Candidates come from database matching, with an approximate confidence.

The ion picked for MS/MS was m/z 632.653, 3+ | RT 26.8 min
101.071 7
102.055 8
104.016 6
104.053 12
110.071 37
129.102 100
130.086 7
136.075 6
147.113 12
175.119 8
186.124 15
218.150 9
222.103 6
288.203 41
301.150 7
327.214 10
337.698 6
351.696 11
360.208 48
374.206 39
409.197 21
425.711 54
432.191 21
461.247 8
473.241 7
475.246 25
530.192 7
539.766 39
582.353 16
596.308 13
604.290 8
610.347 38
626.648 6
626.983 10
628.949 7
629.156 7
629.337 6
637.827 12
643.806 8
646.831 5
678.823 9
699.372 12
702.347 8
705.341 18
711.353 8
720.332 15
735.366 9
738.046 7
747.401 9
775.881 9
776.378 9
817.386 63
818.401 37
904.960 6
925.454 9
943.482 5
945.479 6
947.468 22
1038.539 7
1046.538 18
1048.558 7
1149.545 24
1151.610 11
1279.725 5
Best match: RGLPWHCVELTEEQAK
Probability correct: 99%
Modifications: none; Intensity explained: 56%; Taxon: Akkermansia muciniphila; Order not shown by the fragments: R1-L3, P4-W5
Peak annotations:
y1	147.113
y2	218.150
y4	475.246
y5	604.290
y6	705.341
y8	947.468
y9	1046.538
y10	1149.545
y11^2	643.806
b3	327.214
b5	610.347
b6	747.401
b6^2	374.206
b7^2	425.711
b9^2	539.766
b10^2	596.308
b11^2	646.831
b12^2	711.353
b13^2	775.881
y1-18	129.102
y1-17	130.086
b11-18^2	637.827
b12-18^2	702.347
a5	582.353
prec-18^3	626.648
prec-17^3	626.983
imm(Q)	101.071
imm(E)	102.055
imm(H)	110.071
b13^2+i	776.378

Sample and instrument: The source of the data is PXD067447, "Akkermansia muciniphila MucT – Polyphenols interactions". organism=Akkermansia muciniphila ATCC BAA-835. Sample conditions: strain: MucT (ATCC BAA-835); material: cells; medium: basal medium; treatment: vehicle control; time: 21 h. Digestion protease: trypsin. The fragmentation method was HCD, and the measurements were made on Orbitrap Exploris 480.